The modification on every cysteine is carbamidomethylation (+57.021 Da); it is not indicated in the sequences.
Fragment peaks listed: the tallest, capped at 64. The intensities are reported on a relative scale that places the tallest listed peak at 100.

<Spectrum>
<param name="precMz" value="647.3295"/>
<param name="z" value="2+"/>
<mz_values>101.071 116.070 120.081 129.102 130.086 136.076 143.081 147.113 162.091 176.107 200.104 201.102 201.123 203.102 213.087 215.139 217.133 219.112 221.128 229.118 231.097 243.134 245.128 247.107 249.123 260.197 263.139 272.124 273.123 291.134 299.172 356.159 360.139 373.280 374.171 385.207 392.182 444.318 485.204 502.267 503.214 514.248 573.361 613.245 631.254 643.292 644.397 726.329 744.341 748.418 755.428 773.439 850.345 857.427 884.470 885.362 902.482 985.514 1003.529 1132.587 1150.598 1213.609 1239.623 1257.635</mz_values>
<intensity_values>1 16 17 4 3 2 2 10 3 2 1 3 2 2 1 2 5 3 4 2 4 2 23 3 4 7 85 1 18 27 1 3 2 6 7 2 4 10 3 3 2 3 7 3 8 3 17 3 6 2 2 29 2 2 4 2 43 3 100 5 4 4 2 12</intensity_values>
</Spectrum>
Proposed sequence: [+42.0106]-TFTEEAEALLK, 0.80
Ion assignments: y1 +K at 147.113 | y2 +L at 260.197 | y3 +L at 373.280 | y4 +A at 444.318 | y5 +E at 573.361 | y6 +A at 644.397 | y7 +E at 773.439 | y8 +E at 902.482 | y9 +T at 1003.529 | y9 2+ at 502.267 | y10 +F at 1150.598 | b2 +[+42.0106]-TF at 291.134 | b3 +T at 392.182 | b7 at 850.345 | y1-H2O at 129.102 | y1-NH3 at 130.086 | y7-H2O at 755.428 | y8-H2O at 884.470 | y9-H2O at 985.514 | y10-H2O at 1132.587 | b2-H2O at 273.123 | b3-H2O at 374.171 | b4-H2O at 503.214 | a1 at 116.070 | a2 at 263.139 | int. TE-CO at 203.102 | int. TE-H2O at 213.087 | int. FT-CO at 221.128 | int. TE at 231.097 | int. FT at 249.123 | int. AEA at 272.124 | int. TEE at 360.139 | int. AEAL at 385.207 | Imm-F at 120.081

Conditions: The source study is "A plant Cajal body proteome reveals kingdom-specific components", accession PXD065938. Sample species: Nicotiana benthamiana. Conditions of this sample: material: leaf nuclear fractions and isolated Cajal bodies; extract: fluorescence-activated sorted nuclei and particles, crosslink reversed; method: label-free, Orbitrap Exploris 480, top20 HCD; pooled peak list. Proteins were digested with trypsin. These are deconvoluted peaks, so an ion of higher charge, the precursor included, can appear at its 1+ m/z.